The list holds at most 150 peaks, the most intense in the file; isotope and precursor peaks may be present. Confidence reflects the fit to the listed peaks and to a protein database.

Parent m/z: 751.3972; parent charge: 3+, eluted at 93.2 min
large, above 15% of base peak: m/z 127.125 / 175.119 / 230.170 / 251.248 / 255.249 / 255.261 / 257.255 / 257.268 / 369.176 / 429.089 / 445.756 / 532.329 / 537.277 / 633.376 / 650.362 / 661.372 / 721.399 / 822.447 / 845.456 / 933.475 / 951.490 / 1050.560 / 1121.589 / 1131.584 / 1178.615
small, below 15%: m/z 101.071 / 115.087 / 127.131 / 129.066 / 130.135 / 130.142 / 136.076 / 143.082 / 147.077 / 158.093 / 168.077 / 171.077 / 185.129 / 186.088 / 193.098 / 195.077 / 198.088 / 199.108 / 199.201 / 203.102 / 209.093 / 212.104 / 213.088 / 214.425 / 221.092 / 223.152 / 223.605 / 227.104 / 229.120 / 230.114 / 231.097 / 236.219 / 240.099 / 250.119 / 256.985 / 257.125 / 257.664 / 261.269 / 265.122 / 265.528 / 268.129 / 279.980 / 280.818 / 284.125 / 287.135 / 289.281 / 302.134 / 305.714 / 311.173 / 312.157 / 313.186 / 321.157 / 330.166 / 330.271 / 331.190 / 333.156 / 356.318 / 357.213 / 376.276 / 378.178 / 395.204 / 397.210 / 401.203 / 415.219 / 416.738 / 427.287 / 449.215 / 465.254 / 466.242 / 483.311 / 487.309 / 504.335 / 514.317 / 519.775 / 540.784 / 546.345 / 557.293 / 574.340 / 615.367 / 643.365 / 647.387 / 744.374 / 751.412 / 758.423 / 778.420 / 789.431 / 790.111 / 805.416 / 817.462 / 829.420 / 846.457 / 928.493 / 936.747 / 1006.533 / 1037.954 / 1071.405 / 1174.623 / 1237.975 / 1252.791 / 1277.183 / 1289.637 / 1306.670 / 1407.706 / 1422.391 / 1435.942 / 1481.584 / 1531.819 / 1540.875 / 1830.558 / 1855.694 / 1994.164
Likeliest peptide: SSK[TMT6plex]EPSTQGAVETAIAAGYR 0.99
Chemical formula: C93[13C]4H159N26[15N]O34; Calculated monoisotopic mass: 2251.1647 Da; Error: +2.2 ppm; Share of listed intensity explained: 67%; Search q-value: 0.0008; From protein: alcohol dehydrogenase (NADP(+)) (A0A3Q2DG47); Taxon: Cyprinodon variegatus
Assignments: imm Q at 101.07; internal AA-CO at 115.09; reporter at 127.13; reporter at 127.13; internal GA at 129.07; reporter at 130.14; reporter at 130.14; imm Y at 136.08; internal AA at 143.08; a2 at 147.08; y1-NH3 at 158.09; y1 at 175.12; internal AI at 185.13; internal QG at 186.09; internal GY-CO at 193.10; internal EP-CO at 199.11; internal ET-CO at 203.10; internal EP-H2O at 209.09; internal TQ-H2O at 212.10; internal ET-H2O at 213.09; internal GY at 221.09; internal EP at 227.10; internal VE at 229.12; internal TQ at 230.11; whole tag at 230.17; internal ET at 231.10; internal QGA at 257.13; b3-H2O^2+ at 257.66; internal ETA-H2O at 284.13; internal TQG at 287.14; internal ETA at 302.13; internal VET-H2O at 312.16; internal IAAG at 313.19; y2-NH3 at 321.16; internal VET at 330.17; b4^2+ at 331.19; internal TAIA at 357.21; y3-NH3 at 378.18; y3 at 395.20; internal AVET at 401.20; internal ETAI at 415.22; y4-NH3 at 449.22; y4 at 466.24; internal K[TMT6plex]E at 487.31; a3 at 504.34; b3-H2O at 514.32; b3 at 532.33; y5 at 537.28; b9-H2O^2+ at 557.29; internal SK[TMT6plex]E at 574.34; a4 at 633.38; b4-H2O at 643.37; y6 at 650.36; b4 at 661.37; y7 at 721.40; b5 at 758.42; y8-NH3 at 805.42; a6 at 817.46; y8 at 822.45; b6 at 845.46; b6 13C at 846.46; b7-H2O at 928.49; y9-H2O at 933.48; y9 at 951.49; y10 at 1050.56; y11 at 1121.59; b9 at 1131.58; y12 at 1178.62; y13-NH3 at 1289.64; y13 at 1306.67

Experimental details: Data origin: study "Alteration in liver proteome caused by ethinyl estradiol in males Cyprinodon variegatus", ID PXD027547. Sample organism: Cyprinodon variegatus. Conditions of this sample: run type: fraction series; material: liver; sex: male; TMT mix: 5 ethinyl estradiol 100 ng/L pools and 5 solvent control (DMSO) pools; time: 7 days exposure. Protease: trypsin. MS used: LTQ Orbitrap Elite.